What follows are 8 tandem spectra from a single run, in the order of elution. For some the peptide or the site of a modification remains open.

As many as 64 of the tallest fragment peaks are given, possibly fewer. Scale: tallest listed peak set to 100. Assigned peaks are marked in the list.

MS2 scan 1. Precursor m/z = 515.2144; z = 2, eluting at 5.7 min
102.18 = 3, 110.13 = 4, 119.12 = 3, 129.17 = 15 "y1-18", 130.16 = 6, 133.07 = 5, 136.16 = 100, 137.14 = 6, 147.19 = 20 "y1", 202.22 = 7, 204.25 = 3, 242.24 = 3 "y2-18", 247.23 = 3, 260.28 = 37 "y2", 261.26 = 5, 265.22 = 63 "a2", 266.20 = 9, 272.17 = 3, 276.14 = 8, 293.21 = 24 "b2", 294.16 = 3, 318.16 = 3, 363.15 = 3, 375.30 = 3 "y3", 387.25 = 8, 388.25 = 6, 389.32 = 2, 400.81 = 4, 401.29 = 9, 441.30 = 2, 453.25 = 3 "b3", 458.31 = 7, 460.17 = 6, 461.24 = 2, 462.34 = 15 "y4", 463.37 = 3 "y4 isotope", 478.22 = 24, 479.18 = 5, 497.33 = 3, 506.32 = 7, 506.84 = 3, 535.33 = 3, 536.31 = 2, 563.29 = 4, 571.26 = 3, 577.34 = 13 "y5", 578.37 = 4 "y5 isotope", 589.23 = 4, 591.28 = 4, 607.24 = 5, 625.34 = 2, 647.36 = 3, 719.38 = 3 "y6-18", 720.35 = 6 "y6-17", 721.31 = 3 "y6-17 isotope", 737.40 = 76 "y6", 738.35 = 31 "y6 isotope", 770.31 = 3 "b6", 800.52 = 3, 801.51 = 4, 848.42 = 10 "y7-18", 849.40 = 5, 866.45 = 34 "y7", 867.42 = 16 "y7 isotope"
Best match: YEC[+57.0215]DSDIK (prob. 99%)
Modified residues: carbamidomethylation on C3
Molecular formula: C42H64N10O18S
Explained intensity: 56%
Cleavages seen: 7 of 7
Protein's organism: Nitrosopumilus maritimus

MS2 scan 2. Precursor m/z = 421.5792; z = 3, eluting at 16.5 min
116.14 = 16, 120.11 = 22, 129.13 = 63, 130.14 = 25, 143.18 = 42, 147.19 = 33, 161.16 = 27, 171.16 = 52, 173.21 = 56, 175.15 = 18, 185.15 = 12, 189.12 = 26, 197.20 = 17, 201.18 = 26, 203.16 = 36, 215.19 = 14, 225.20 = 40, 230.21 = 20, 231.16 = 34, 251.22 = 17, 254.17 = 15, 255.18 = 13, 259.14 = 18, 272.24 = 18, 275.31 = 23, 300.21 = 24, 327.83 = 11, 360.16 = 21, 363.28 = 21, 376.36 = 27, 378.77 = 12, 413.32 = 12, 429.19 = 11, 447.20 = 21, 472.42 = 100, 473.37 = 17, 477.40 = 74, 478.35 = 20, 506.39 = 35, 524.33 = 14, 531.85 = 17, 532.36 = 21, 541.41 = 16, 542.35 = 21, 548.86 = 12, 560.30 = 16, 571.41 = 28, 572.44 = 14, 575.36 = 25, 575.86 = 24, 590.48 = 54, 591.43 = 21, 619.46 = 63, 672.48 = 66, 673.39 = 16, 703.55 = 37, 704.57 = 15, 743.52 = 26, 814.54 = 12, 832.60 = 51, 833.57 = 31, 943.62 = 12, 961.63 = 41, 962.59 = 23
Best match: not identified

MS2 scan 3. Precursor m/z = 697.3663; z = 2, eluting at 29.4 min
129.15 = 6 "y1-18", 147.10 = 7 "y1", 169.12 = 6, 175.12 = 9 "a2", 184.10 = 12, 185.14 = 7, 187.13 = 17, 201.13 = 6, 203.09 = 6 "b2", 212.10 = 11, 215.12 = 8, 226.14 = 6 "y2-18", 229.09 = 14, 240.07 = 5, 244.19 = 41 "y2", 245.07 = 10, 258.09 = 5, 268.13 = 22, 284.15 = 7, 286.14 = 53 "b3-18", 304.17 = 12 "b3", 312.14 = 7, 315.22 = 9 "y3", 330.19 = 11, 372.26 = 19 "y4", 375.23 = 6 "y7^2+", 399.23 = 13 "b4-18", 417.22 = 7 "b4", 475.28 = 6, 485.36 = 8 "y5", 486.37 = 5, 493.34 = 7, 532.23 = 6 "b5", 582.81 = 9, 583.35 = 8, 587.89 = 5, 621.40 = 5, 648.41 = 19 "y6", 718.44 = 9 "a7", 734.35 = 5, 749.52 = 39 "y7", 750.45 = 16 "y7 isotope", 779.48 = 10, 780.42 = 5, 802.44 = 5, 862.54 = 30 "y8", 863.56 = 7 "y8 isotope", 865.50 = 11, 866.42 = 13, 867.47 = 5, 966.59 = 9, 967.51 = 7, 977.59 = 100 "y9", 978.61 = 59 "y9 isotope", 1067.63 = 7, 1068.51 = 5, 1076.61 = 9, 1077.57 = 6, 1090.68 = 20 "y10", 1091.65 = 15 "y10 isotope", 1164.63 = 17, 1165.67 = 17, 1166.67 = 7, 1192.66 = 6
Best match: DSTIDITYLGAPK (prob. 99%)
Modified residues: none
Molecular formula: C62H100N14O22
Explained intensity: 61%
Cleavages seen: 11 of 12
Protein's organism: Nitrosopumilus maritimus

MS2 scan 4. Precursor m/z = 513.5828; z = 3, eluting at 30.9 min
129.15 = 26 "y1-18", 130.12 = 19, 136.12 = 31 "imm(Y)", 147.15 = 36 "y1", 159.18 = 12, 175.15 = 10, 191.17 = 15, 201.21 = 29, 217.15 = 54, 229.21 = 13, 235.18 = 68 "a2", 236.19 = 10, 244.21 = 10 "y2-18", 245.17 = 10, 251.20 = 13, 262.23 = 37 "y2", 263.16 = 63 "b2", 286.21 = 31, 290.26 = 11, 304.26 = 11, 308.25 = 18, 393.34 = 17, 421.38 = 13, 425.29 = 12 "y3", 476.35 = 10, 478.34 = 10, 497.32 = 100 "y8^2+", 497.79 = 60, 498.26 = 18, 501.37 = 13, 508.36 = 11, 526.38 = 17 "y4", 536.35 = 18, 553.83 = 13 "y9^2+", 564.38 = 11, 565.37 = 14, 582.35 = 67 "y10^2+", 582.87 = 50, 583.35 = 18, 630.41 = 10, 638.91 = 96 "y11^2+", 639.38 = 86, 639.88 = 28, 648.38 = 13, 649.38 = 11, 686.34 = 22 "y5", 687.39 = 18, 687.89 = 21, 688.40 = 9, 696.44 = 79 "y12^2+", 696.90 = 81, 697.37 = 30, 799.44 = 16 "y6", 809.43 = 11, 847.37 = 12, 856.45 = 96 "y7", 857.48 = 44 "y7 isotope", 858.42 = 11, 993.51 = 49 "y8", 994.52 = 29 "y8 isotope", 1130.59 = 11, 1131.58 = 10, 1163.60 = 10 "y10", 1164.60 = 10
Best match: FDIGLHGLC[+57.0215]TYDK (prob. 99%)
Modified residues: carbamidomethylation on C9
Molecular formula: C69H103N17O21S
Explained intensity: 51%
Cleavages seen: 12 of 12
Protein's organism: Nitrosopumilus maritimus

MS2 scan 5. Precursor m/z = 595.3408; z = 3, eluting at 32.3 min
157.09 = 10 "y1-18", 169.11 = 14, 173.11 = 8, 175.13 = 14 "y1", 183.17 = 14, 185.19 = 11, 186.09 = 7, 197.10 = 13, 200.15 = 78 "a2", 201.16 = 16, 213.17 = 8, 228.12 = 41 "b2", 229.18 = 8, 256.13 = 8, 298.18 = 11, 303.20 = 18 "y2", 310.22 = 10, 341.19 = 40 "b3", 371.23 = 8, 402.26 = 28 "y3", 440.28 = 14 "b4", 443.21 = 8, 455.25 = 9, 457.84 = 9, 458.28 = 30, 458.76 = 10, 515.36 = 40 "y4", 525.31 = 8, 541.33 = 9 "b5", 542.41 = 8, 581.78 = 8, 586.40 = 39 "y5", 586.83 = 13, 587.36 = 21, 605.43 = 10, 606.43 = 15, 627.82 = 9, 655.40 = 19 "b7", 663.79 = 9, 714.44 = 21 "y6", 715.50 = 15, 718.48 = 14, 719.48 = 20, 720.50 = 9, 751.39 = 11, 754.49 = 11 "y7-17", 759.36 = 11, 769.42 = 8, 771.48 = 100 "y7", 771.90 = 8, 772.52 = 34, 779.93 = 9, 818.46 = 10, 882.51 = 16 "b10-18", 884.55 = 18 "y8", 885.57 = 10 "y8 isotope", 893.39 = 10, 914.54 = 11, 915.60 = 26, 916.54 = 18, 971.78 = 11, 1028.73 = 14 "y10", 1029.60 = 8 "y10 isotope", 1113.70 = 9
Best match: NILVTGGTGSIGQALVQR (prob. 99%)
Modified residues: none
Molecular formula: C76H134N24O25
Explained intensity: 51%
Cleavages seen: 14 of 17
Protein's organism: Nitrosopumilus maritimus

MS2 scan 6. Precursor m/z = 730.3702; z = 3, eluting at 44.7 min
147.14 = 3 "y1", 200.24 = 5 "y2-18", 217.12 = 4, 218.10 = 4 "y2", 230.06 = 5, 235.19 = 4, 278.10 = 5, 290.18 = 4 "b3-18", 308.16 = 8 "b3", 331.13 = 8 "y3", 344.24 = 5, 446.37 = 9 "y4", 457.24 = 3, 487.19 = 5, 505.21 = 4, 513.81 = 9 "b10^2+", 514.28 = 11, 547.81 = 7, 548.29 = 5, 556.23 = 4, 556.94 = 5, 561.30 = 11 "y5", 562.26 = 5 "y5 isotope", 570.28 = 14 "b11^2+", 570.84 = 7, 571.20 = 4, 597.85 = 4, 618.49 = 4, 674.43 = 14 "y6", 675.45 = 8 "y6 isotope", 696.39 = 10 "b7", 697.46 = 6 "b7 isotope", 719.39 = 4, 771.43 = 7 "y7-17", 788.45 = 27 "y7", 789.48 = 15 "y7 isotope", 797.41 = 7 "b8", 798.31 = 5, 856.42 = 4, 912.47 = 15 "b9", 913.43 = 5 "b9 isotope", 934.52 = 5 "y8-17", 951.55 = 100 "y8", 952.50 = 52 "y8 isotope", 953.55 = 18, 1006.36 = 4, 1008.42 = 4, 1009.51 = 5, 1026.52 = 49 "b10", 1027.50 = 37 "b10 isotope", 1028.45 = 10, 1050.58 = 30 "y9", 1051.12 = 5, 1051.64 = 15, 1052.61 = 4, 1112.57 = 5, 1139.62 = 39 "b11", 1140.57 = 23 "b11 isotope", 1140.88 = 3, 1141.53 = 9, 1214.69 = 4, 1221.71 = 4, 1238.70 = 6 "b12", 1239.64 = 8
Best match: GLHPSGFTDNLVYNLDDLAK (prob. 99%)
Modified residues: none
Molecular formula: C98H149N25O32
Explained intensity: 73%
Cleavages seen: 14 of 19
Protein's organism: Nitrosopumilus maritimus

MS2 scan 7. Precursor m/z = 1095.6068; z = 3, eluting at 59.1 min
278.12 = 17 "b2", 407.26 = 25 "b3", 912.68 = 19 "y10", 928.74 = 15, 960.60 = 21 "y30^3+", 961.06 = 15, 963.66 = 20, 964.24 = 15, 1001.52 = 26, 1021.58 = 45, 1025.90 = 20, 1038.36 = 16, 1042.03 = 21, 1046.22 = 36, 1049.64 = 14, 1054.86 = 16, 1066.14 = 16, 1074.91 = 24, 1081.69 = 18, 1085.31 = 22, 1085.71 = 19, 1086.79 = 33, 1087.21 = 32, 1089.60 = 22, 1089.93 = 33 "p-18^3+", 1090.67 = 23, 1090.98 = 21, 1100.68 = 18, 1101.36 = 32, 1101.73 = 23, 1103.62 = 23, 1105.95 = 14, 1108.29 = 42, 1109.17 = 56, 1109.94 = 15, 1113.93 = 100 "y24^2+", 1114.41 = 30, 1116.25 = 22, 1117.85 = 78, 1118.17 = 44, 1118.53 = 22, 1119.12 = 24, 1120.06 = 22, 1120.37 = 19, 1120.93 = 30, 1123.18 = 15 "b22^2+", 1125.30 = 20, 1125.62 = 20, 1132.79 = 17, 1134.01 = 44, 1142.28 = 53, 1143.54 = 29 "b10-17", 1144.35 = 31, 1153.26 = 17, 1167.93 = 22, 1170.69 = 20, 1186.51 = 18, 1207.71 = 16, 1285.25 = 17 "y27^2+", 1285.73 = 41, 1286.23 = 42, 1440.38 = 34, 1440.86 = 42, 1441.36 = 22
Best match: NYEPLVTEITSLGTAAGIVESVKPGGLVAIGTK (prob. 60%) or other (prob. 40%)

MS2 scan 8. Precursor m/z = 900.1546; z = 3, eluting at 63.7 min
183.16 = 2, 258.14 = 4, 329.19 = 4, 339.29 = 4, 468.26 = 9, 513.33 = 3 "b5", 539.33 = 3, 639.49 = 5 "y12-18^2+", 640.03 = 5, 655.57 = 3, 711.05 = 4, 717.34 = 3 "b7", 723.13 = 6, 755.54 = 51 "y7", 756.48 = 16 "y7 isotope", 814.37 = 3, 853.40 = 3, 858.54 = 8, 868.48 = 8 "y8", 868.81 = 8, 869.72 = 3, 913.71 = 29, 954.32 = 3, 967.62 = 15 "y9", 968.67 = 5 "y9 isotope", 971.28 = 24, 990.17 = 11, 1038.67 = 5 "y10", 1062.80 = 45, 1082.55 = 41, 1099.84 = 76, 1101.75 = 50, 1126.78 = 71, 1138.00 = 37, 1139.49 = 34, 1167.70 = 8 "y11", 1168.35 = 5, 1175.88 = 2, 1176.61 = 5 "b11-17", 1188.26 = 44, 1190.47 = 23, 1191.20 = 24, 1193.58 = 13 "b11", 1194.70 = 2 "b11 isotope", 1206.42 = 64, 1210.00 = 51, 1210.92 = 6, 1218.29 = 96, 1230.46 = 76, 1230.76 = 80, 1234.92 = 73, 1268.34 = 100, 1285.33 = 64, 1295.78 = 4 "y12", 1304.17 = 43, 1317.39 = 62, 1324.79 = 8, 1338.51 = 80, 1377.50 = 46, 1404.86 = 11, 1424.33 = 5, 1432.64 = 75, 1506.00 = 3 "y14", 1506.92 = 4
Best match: GLNDLGFEEAFPIQEAVIPVLLTGR (prob. 90%)
Modified residues: none
Molecular formula: C124H196N30O37
Explained intensity: 9%
Cleavages seen: 9 of 24
Protein's organism: Nitrosopumilus maritimus

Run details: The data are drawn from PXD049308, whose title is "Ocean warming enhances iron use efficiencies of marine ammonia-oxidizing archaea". The sample was prepared from Nitrosopumilus maritimus SCM1. The study asks how growth temperature and iron availability interact to shape iron requirements and iron use efficiency in the marine ammonia-oxidizing archaeon Nitrosopumilus maritimus SCM1. Cultures were grown at 23, 27 and 32 °C under low-iron (250 nM) and high-iron (1.25 µM) conditions, and whole-cell proteomes were compared. Conditions of this sample: strain: SCM1; material: whole cells; medium: trace metal clean medium with 1 mM ammonia. Digestion was done with trypsin. For these measurements the instrument was Orbitrap Fusion. MS2 resolution: low (0.5 m/z tolerance).